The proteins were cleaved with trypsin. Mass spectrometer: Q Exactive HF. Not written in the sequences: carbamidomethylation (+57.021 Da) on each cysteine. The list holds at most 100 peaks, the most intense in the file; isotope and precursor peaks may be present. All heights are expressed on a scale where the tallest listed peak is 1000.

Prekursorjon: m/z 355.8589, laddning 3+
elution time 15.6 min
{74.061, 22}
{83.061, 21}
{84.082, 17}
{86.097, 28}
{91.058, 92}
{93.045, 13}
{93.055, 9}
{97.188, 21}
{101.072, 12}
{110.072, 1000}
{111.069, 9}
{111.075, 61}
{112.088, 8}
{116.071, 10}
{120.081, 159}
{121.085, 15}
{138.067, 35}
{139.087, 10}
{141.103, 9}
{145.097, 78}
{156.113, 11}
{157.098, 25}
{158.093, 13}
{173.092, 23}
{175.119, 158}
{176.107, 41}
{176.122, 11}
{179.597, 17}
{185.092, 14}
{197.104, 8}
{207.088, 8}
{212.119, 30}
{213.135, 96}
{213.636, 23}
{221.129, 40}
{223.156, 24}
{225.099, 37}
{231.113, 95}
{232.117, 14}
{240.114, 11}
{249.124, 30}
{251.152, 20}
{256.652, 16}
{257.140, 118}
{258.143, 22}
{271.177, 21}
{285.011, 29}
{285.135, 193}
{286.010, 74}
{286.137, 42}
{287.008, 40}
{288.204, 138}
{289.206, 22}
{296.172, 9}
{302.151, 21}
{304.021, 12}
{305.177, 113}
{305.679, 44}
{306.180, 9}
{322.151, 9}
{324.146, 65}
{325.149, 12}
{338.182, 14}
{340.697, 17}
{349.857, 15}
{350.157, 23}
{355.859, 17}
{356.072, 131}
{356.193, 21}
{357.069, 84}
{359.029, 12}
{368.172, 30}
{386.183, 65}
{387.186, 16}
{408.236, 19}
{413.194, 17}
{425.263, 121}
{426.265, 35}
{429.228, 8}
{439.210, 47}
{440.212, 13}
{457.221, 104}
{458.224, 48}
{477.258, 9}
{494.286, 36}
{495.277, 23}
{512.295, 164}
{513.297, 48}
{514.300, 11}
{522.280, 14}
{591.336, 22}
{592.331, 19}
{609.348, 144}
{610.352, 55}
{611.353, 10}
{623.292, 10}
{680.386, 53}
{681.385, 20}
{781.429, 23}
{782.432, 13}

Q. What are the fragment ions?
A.
- 110.072: imm(H)
- 285.135: b2
- 512.295: y4
- 120.081: imm(F)
- 175.119: y1
- 609.348: y5
- 288.204: y2
- 425.263: y3
- 257.140: a2
- 305.177: y5^2
- 457.221: b4
- 213.135: y3^2
- 231.113: FT-H2O internal
- 145.097: TA-CO internal
- 386.183: b3
- 111.075: imm(H) iso1
- 610.352: y5 iso1
- 680.386: y6
- 458.224: b4 iso1
- 513.297: y4 iso1
- 439.210: b4-H2O
- 305.679: y5^2 iso1
- 286.137: b2 iso1
- 221.129: FT-CO internal
- 225.099: SH internal
- 494.286: y4-H2O
- 426.265: y3 iso1
- 249.124: FT internal
- 368.172: b3-H2O
- 86.097: imm(L/I)
- 157.098: PS-CO internal
- 223.156: HI-CO internal
- 213.636: y3^2 iso1
- 781.429: y7
- 173.092: TA internal
- 258.143: a2 iso1
- 74.061: imm(T)
- 591.336: y5-H2O
- 289.206: y2 iso1
- 356.193: prec^3 iso1
- 271.177: y2-NH3
- 251.152: HI internal
- 681.385: y6 iso1
- 408.236: y3-NH3
- 340.697: y6^2
- 355.859: prec^3
- 256.652: y4^2
- 387.186: b3 iso1
- 349.857: prec-H2O^3
- 121.085: imm(F) iso1
- 185.092: PS internal
- 338.182: SHI internal
- 232.117: FT-H2O internal iso1
- 782.432: y7 iso1
- 158.093: y1-NH3
- 440.212: b4-H2O iso1
- 176.122: y1 iso1
- 514.300: y4 iso2
- 611.353: y5 iso2
- 623.292: b6-H2O
- 296.172: y5-H2O^2
- 322.151: PSH internal
- 306.180: y5^2 iso2
- 429.228: a4
- 197.104: SH-CO internal
- 112.088: imm(R-NH3)
- 207.088: SH-H2O internal

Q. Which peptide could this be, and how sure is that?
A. HFTAPSHIR (very strong, 99%)

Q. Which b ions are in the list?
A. b2, b3 and b4.

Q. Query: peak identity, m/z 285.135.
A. The ion observed at m/z 285.135 is b2. It represents the first 2 residues (HF), charge 1+.

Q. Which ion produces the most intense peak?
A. The peak at m/z 110.072 comes from imm(H), that is, the immonium ion of histidine.